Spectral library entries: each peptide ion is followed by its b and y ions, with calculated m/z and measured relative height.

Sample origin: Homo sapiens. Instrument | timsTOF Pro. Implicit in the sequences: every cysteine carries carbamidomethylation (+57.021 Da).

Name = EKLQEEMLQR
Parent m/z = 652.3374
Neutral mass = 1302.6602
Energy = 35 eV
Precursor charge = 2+
258.145 ... 10 (b2)
303.178 ... 18 (y2)
371.229 ... 49 (b3)
416.262 ... 37 (y3)
499.287 ... 24 (b4)
547.302 ... 42 (y4)
628.330 ... 31 (b5)
676.345 ... 62 (y5)
757.373 ... 6 (b6)
805.387 ... 81 (y6)
888.413 ... 10 (b7)
933.446 ... 100 (y7)
1001.497 ... 9 (b8)
1046.530 ... 60 (y8)
1129.556 ... 11 (b9)

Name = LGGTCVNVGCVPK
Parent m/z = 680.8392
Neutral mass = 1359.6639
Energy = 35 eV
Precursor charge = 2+
343.234 ... 64 (y3)
489.213 ... 87 (b5)
503.265 ... 42 (y4)
560.286 ... 100 (y5)
659.354 ... 46 (y6)
702.324 ... 47 (b7)
773.397 ... 23 (y7)
801.392 ... 40 (b8)
872.466 ... 44 (y8)
1018.444 ... 6 (b10)
1032.496 ... 41 (y9)
1190.566 ... 42 (y11)
1247.587 ... 27 (y12)

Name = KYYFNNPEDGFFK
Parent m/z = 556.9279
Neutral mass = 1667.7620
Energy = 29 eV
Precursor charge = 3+
228.118 ... 79 (b3(2+))
498.271 ... 62 (y4)
602.297 ... 55 (b4)
613.298 ... 83 (y5)
742.341 ... 47 (y6)
830.383 ... 71 (b6)
839.393 ... 100 (y7)
953.436 ... 28 (y8)
1228.527 ... 43 (b10)

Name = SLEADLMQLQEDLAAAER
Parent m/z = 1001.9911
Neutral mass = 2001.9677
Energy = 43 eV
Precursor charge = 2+
330.166 ... 56 (b3)
375.199 ... 88 (y3)
401.203 ... 22 (b4)
446.236 ... 41 (y4)
516.230 ... 37 (b5)
517.273 ... 26 (y5)
629.314 ... 66 (b6)
630.357 ... 90 (y6)
745.384 ... 68 (y7)
760.355 ... 80 (b7)
874.427 ... 31 (y8)
888.413 ... 58 (b8)
1001.497 ... 31 (b9)
1002.485 ... 100 (y9)
1115.569 ... 38 (y10)
1129.556 ... 34 (b10)
1243.628 ... 28 (y11)
1258.598 ... 18 (b11)
1373.625 ... 24 (b12)
1374.668 ... 35 (y12)
1602.779 ... 26 (y14)

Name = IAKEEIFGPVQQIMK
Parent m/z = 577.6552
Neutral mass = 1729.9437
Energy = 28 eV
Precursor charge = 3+
278.153 ... 17 (y2)
286.158 ... 28 (b5(2+))
391.237 ... 46 (y3)
422.241 ... 60 (y7(2+))
442.266 ... 18 (b4)
450.752 ... 86 (y8(2+))
519.296 ... 28 (y4)
524.286 ... 31 (y9(2+))
571.309 ... 81 (b5)
606.835 ... 20 (b11(2+))
645.350 ... 23 (y11(2+))
647.354 ... 100 (y5)
684.393 ... 29 (b6)
727.406 ... 8 (b13(2+))
746.423 ... 47 (y6)
773.919 ... 20 (y13(2+))
809.437 ... 43 (y14(2+))
831.461 ... 41 (b7)
843.476 ... 52 (y7)
888.483 ... 48 (b8)
900.497 ... 41 (y8)
1047.566 ... 34 (y9)
1084.604 ... 9 (b10)

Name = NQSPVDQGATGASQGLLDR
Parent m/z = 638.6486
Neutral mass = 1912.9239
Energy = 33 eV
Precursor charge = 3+
403.230 ... 34 (y3)
427.194 ... 70 (b4)
516.314 ... 6 (y4)
526.262 ... 39 (b5)
573.336 ... 61 (y5)
641.289 ... 70 (b6)
701.394 ... 32 (y6)
769.348 ... 100 (b7)
788.426 ... 41 (y7)
792.902 ... 96 (y16(2+))
826.369 ... 42 (b8)
859.463 ... 37 (y8)
897.406 ... 58 (b9)
916.485 ... 82 (y9)
1017.532 ... 48 (y10)
1088.569 ... 21 (y11)
1273.650 ... 37 (y13)

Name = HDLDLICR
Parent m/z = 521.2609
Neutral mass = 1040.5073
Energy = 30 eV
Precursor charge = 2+
253.093 ... 17 (b2)
335.150 ... 7 (y2)
366.177 ... 9 (b3)
448.234 ... 17 (y3)
481.204 ... 19 (b4)
561.318 ... 45 (y4)
594.288 ... 12 (b5)
676.345 ... 36 (y5)
707.372 ... 7 (b6)
789.429 ... 68 (y6)
867.403 ... 8 (b7)
904.456 ... 100 (y7)

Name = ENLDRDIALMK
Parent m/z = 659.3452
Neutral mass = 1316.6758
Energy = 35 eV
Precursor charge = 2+
244.093 ... 74 (b2)
391.237 ... 42 (y3)
462.274 ... 38 (y4)
575.359 ... 81 (y5)
628.305 ... 70 (b5)
743.332 ... 71 (b6)
846.487 ... 49 (y7)
856.416 ... 83 (b7)
927.453 ... 69 (b8)
961.514 ... 58 (y8)
1040.537 ... 61 (b9)
1074.598 ... 28 (y9)
1171.578 ... 100 (b10)